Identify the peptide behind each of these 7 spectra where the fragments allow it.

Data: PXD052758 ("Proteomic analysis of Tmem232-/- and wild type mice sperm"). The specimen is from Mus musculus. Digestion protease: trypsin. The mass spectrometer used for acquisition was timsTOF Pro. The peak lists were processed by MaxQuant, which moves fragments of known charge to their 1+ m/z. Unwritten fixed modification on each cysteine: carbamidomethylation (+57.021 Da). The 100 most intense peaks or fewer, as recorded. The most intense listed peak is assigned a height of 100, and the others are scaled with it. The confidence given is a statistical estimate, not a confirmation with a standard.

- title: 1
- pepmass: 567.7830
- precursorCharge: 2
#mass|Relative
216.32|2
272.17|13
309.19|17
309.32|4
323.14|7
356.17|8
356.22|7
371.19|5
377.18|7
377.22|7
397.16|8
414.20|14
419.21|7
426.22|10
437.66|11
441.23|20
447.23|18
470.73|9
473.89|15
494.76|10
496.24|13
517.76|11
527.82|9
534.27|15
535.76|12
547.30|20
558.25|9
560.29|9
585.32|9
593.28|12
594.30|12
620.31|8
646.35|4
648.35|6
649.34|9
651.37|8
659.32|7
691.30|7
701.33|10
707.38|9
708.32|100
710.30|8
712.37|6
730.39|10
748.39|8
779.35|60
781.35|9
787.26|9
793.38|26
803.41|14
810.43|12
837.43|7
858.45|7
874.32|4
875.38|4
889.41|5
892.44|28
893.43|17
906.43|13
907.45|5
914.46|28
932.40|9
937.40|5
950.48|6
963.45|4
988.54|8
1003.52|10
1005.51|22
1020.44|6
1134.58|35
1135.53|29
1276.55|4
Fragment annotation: 708.32 = y6, 779.35 = y7, 892.44 = y8, 1005.51 = y9, 593.28 = y5, 494.76 = y9-NH3++, 691.30 = y6-NH3, 377.22 = y3, 356.22 = b3
Best candidate: ELLAN[Deamidated]SETTR - 98%
Matched intensity: 28% | Taxon: Mus musculus

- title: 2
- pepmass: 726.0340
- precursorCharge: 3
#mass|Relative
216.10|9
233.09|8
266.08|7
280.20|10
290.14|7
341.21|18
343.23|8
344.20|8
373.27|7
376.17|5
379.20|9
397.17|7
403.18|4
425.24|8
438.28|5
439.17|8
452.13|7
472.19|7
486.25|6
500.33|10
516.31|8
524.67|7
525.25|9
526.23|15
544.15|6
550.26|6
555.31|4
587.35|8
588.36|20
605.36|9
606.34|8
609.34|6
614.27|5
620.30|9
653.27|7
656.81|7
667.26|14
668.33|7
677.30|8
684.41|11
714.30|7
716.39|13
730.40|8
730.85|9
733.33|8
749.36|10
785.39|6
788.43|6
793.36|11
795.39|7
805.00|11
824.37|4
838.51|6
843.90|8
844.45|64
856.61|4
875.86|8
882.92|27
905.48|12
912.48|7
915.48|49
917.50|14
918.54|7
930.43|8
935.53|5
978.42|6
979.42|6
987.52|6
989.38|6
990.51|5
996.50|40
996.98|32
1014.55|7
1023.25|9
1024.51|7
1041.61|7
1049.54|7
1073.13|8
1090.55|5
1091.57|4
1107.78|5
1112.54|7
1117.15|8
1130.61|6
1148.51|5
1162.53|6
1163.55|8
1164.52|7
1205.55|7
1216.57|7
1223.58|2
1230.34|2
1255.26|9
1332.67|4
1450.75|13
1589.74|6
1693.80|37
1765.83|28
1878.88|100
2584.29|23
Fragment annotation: 1878.88 = y18, 844.45 = y8, 915.48 = y9, 1693.80 = y16, 882.92 = y17++, 341.21 = int. LIN, 716.39 = y6, 280.20 = b3-H2O, 620.30 = b6, 516.31 = y4, 587.35 = y5, 290.14 = y2, 1014.55 = y10, 1112.54 = y11-NH3, 1589.74 = b16, 1162.53 = b11
Best candidate: ALINADELANDVAGAEALLDR + a sodium ion in place of a proton (+21.982 Da) (site open) - 90%
Taxon: Mus musculus

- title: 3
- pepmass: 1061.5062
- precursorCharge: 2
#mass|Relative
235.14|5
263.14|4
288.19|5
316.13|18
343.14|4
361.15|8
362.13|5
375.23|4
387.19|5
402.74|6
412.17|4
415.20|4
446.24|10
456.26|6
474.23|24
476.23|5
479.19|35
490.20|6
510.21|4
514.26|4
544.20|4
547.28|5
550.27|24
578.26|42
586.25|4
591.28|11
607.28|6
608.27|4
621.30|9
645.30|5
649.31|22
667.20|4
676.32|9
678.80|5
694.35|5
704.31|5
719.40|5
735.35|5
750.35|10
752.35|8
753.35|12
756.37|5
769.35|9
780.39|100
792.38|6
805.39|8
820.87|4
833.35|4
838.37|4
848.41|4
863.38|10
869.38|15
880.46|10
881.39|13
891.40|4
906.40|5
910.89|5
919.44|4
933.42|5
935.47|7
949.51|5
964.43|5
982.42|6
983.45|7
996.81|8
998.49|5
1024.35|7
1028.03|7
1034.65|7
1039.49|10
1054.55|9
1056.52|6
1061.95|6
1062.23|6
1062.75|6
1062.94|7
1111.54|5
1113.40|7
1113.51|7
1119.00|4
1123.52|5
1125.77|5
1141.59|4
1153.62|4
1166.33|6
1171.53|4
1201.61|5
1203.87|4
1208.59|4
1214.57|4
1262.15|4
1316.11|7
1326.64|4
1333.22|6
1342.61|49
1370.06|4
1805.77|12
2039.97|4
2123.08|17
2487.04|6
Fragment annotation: 780.39 = y7, 1342.61 = b11, 578.26 = int. PAM[Oxidation]YV, 479.19 = int. PAM[Oxidation]Y, 474.23 = b4, 316.13 = int. PAM[Oxidation], 881.39 = b7, 863.38 = b7-H2O, 446.24 = a4, 361.15 = b3, 752.35 = b6, 982.42 = b8, 964.43 = b8-H2O, 343.14 = b3-H2O, 415.20 = int. VPAM[Oxidation]
Best candidate: MTQIMFETFNVPAM[Oxidation]YVAI - 60% or MTQIMFETFNVP[Oxidation]AMYVAI - 15%
Too few site-determining ions to place the modification firmly.

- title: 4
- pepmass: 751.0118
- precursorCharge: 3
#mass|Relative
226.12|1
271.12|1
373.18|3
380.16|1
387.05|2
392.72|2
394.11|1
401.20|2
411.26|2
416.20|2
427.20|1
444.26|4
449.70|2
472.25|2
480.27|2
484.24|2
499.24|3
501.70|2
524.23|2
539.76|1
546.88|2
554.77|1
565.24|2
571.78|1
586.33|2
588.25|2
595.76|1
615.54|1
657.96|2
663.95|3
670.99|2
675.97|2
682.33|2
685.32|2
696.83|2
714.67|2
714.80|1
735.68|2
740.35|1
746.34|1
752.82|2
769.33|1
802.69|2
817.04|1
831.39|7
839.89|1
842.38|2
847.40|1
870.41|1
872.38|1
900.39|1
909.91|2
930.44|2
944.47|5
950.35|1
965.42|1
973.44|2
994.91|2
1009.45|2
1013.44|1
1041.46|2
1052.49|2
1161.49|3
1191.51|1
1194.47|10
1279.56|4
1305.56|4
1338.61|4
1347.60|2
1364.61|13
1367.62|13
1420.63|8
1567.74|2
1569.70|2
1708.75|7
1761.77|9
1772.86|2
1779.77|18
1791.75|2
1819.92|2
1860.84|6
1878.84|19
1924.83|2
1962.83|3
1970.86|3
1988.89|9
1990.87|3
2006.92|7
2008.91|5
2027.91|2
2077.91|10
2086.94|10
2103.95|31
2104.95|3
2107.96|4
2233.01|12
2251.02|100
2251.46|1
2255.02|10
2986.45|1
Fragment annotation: 2251.02 = parent, 2103.95 = y19, 1878.84 = y17, 1779.77 = y16, 2086.94 = y19-NH3, 1194.47 = b12, 1988.89 = y18-H2O, 1761.77 = y16-H2O, 1420.63 = b14, 1708.75 = y15, 831.39 = y6, 2006.92 = y18, 1860.84 = y17-H2O, 944.47 = y7, 444.26 = a4, 373.18 = b3, 2104.95 = y19 M+1, 472.25 = b4, 1052.49 = y19++, 416.20 = y6++, 427.20 = y3
Best candidate: FPQVAATGDGPDIIFWAHDR with a calcium ion in place of two protons (+37.947 Da); the site is not settled - 90%
Taxon: Escherichia coli

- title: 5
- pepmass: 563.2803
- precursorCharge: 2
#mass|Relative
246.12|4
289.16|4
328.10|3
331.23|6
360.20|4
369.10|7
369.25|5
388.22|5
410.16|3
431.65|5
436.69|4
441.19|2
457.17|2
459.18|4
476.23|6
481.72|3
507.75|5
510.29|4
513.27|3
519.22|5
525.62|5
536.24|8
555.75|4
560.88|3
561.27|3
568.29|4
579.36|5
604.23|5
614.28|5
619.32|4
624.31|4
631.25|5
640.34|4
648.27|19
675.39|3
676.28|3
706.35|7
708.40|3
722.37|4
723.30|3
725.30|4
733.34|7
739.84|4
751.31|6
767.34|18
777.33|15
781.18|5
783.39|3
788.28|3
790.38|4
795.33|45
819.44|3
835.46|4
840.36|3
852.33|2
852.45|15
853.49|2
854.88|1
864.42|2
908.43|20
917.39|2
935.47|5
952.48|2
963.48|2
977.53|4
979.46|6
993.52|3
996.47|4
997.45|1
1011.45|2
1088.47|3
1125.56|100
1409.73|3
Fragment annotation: no ion series assigned
Best candidate: unknown

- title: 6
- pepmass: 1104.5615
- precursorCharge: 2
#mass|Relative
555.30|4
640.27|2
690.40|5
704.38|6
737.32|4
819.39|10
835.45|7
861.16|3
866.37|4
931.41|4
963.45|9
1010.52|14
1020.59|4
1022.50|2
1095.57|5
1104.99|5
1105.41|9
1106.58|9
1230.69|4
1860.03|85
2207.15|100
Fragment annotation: 1860.03 = y17, 1010.52 = y18++, 690.40 = y6, 1095.57 = parent-H2O++, 737.32 = b7, 866.37 = b8, 640.27 = b6
Best candidate: TSCPPPPQ[Deamidated]IPNTQVIETTVK - 75% or TSCPPPPQIPN[Deamidated]TQVIETTVK - 10%
Too few site-determining ions to place the modification firmly.
Taxon: Mus musculus

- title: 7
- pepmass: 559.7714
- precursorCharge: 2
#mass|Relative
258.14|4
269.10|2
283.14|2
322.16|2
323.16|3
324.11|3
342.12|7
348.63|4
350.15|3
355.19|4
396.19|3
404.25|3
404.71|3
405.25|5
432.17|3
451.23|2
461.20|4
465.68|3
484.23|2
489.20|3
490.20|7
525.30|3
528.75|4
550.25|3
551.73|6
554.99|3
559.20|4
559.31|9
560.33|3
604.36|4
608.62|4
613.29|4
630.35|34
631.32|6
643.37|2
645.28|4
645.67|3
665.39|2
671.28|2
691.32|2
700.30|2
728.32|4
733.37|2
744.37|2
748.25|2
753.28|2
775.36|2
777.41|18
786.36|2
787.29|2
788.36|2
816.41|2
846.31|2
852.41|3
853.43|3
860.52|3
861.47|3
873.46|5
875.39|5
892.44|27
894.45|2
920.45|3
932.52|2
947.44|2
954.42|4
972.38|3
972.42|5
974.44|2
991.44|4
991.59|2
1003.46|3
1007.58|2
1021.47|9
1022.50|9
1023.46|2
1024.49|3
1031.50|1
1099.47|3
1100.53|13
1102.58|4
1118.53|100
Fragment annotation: 1118.53 = parent, 630.35 = y5, 892.44 = y7, 777.41 = y6, 1021.47 = y8, 342.12 = b3, 972.42 = b8, 258.14 = y2-H2O, 954.42 = b8-H2O, 489.20 = b4, 1003.46 = y8-H2O, 404.25 = y3
Best candidate: PEDFPEKEK - 99%
Matched intensity: 49% | Taxon: Mus musculus | Peptide ends: one end was not made by the enzyme